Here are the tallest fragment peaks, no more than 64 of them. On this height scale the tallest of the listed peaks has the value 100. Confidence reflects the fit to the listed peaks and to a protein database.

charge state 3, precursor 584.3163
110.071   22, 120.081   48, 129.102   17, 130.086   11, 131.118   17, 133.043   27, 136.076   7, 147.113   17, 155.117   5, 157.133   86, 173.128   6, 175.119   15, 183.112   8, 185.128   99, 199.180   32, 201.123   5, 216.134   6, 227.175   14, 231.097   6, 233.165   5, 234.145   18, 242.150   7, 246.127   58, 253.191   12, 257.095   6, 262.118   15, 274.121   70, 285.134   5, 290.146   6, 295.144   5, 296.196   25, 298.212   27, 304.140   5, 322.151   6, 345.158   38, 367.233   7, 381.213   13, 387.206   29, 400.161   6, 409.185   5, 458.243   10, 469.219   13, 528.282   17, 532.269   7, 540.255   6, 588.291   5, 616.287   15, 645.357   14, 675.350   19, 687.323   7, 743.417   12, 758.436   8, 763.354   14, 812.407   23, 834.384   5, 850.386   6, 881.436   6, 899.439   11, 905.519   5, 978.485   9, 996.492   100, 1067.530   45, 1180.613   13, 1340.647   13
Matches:
1. IALLC(+57.02)LAPSHFFFSK: confident
Elemental formula: C85H127N19O19S | Precursor error: -0.3 ppm | Intensity explained: 80% | Protein: Protein Abitram (LOC118278203, A0A9R0DH71) | Species: Spodoptera frugiperda | Observed mass: 1749.927 Da
Fragment annotation: y1 +K at 147.113; y2 +S at 234.145; y3 +F at 381.213; y4 +F at 528.282; y5 +F at 675.350; y6 +H at 812.407; y7 +S at 899.439; y8 +P at 996.492; y9 +A at 1067.530; y10 +L at 1180.613; y11 +C(+57.02) at 1340.647; b2 +IA at 185.128; b3 +L at 298.212; y1-H2O at 129.102; y1-NH3 at 130.086; y2-H2O at 216.134; y7-H2O at 881.436; y8-H2O at 978.485; a2 at 157.133; int. LL-CO at 199.180; int. LL at 227.175; int. LC(+57.02)-CO at 246.127; int. LC(+57.02) at 274.121; int. HF at 285.134; int. FF at 295.144; int. PSH-H2O at 304.140; int. PSH at 322.151; int. C(+57.02)LA at 345.158; int. LLC(+57.02) at 387.206; int. ALLC(+57.02) at 458.243; int. PSHF at 469.219; int. PSHFF at 616.287; int. PSHFFF at 763.354; H immonium at 110.071; F immonium at 120.081; C(cam) immonium at 133.043

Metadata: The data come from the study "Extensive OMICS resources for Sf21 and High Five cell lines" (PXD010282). Species in the dataset: Spodoptera frugiperda and Trichoplusia ni. Recorded for this sample: strain: Sf21; material: cells; extract: tryptic peptides, high pH reversed-phase prefractionated; method: MaxQuant Andromeda peak list, HCD FTMS. Digestion of the proteins employed trypsin. Fragment m/z values are singly charged equivalents where a charge could be assigned, and as recorded otherwise.